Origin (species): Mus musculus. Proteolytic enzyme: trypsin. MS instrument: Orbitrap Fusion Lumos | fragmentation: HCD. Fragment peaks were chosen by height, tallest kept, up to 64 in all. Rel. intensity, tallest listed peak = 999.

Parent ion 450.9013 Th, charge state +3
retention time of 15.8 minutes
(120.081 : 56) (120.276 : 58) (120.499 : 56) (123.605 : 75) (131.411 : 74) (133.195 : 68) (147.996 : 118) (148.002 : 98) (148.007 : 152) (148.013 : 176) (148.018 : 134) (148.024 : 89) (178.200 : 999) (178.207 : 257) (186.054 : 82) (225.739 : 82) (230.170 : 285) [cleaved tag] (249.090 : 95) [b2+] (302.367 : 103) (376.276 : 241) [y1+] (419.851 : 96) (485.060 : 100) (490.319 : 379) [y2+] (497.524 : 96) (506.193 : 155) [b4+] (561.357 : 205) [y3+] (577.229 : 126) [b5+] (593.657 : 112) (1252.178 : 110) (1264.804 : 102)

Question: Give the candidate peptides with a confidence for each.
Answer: TM(ox)EQAAAAANK(tmt)
Match probability: 99%

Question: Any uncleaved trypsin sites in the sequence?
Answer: None.

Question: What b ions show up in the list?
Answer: b2, b4 and b5.

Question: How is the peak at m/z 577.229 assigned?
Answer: For m/z 577.229, the assignment is b5+: the first 5 residues (TMEQA), charge 1+.